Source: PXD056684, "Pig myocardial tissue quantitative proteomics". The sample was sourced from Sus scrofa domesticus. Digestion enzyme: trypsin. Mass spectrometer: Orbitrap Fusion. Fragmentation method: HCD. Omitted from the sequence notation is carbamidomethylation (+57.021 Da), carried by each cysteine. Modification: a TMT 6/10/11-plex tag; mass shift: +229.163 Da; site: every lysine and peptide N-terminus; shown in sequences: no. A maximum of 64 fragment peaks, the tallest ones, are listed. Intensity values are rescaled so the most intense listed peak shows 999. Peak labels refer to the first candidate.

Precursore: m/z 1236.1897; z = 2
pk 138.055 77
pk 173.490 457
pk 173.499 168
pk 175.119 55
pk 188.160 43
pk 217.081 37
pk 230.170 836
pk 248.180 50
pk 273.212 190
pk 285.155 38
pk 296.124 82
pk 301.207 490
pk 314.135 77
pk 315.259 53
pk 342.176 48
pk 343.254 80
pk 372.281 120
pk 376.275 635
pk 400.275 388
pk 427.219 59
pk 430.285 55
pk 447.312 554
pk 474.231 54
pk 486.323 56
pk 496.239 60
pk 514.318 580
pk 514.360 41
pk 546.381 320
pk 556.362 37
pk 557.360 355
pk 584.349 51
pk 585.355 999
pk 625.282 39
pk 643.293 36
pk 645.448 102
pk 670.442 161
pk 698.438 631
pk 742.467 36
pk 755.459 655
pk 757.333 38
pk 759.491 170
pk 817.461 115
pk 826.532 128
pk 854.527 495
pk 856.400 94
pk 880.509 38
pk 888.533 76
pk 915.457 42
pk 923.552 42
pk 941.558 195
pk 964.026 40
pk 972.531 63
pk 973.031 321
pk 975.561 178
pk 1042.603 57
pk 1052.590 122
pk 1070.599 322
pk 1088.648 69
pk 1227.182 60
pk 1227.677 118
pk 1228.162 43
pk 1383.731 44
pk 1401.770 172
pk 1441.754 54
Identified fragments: 376.275 (y1 +K), 447.312 (y2 +A), 546.381 (y3 +V), 645.448 (y4 +V), 759.491 (y5 +N), 888.533 (y6 +E), 975.561 (y7 +S), 1088.648 (y8 +I), 1401.770 (y11 +PSE), 301.207 (b1 +A), 400.275 (b2 +V), 514.318 (b3 +N), 585.355 (b4 +A), 698.438 (b5 +I), 755.459 (b6 +G), 854.527 (b7 +V), 941.558 (b8 +S), 1070.599 (b9 +E), 1383.731 (b12 +PSE), 430.285 (y2-NH3), 742.467 (y5-NH3), 923.552 (b8-H2O), 1052.590 (b9-H2O), 273.212 (a1), 372.281 (a2), 486.323 (a3), 557.360 (a4), 670.442 (a5), 826.532 (a7), 1042.603 (a9), 1227.182 (prec-H2O++), 1227.677 (prec-NH3++), 217.081 (int(SE)), 285.155 (int(VNA)), 296.124 (int(SEP-H2O)), 314.135 (int(SEP)), 427.219 (int(PSEI)), 643.293 (int(PSEISE)), 230.170 (intact tag)
Peptide call: AVNAIGVSEPSEISENVVAK
Est. probability: 99%
Alternatives: none
PTMs: only the fixed ones
Calculated mass: 2470.3685 Da
Measured neutral mass: 2470.365 Da